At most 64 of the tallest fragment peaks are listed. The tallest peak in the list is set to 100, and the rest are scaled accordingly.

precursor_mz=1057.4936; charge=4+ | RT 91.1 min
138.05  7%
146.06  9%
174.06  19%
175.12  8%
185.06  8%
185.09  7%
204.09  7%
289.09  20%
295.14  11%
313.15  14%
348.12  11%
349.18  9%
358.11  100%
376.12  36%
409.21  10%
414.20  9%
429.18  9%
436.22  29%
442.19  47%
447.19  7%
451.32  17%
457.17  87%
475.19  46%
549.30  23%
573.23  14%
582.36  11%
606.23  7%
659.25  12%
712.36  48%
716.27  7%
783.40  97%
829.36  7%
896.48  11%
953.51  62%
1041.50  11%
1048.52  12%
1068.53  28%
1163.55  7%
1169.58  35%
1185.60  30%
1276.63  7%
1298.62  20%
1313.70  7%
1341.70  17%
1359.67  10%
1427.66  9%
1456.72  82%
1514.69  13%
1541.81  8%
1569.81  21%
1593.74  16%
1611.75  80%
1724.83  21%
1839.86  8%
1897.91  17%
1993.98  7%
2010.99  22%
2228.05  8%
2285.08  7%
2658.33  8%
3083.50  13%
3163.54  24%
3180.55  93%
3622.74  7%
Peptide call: [Acetyl]-MDSVMPSQEPPVDDK[TMTpro]NDGVDLPSEETDGIAYISSSR 99%
PTMs: acetylation on the N-terminus and a TMTpro tag on K15
Molecular formula: C171[13C]7H281N43[15N]2O69S2
Precursor error: -0.6 ppm
Explained intensity: 74%
Backbone bonds with an ion: 23 of 35
From protein: Protein kinase C zeta type (Prkcz, P09217)
Position in protein: 184-219
Organism: Rattus norvegicus
Neutral mass: 4225.945 Da
Interpreted peaks:
138.05  7% [none]
146.06  9% [a1]
174.06  19% [b1]
175.12  8% [y1]
185.06  8% [none]
185.09  7% [int(PS)]
204.09  7% [none]
289.09  20% [b2]
295.14  11% [int(PSQ-H2O)]
313.15  14% [int(PSQ)]
348.12  11% [a3]
349.18  9% [y3]
358.11  100% [b3-H2O]
376.12  36% [b3]
409.21  10% [int(PPVD)]
414.20  9% [none]
429.18  9% [none]
436.22  29% [y4]
442.19  47% [int(PSQE)]
447.19  7% [a4]
451.32  17% [none]
457.17  87% [b4-H2O]
475.19  46% [b4]
549.30  23% [y5]
573.23  14% [none]
582.36  11% [none]
606.23  7% [b5]
659.25  12% [int(PSEETD)]
712.36  48% [y6]
716.27  7% [none]
783.40  97% [y7]
829.36  7% [none]
896.48  11% [y8]
953.51  62% [y9]
1041.50  11% [none]
1048.52  12% [none]
1068.53  28% [y10]
1163.55  7% [none]
1169.58  35% [y11]
1185.60  30% [none]
1276.63  7% [none]
1298.62  20% [y12]
1313.70  7% [none]
1341.70  17% [none]
1359.67  10% [none]
1427.66  9% [y13]
1456.72  82% [none]
1514.69  13% [y14]
1541.81  8% [none]
1569.81  21% [none]
1593.74  16% [y15-H2O]
1611.75  80% [y15]
1724.83  21% [y16]
1839.86  8% [y17]
1897.91  17% [none]
1993.98  7% [none]
2010.99  22% [none]
2228.05  8% [none]
2285.08  7% [none]
2658.33  8% [none]
3083.50  13% [y26]
3163.54  24% [y27-NH3]
3180.55  93% [y27]
3622.74  7% [none]

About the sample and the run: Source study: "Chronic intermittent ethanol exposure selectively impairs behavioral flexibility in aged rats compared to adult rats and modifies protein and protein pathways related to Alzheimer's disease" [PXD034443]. Sample from Rattus norvegicus. Sample conditions: material: hippocampus; time: aged (70 weeks old at start); tmt mix: ethanol gavage and water gavage rats; fraction: 5. The digest was prepared with trypsin. Analysis was carried out on Q Exactive HF.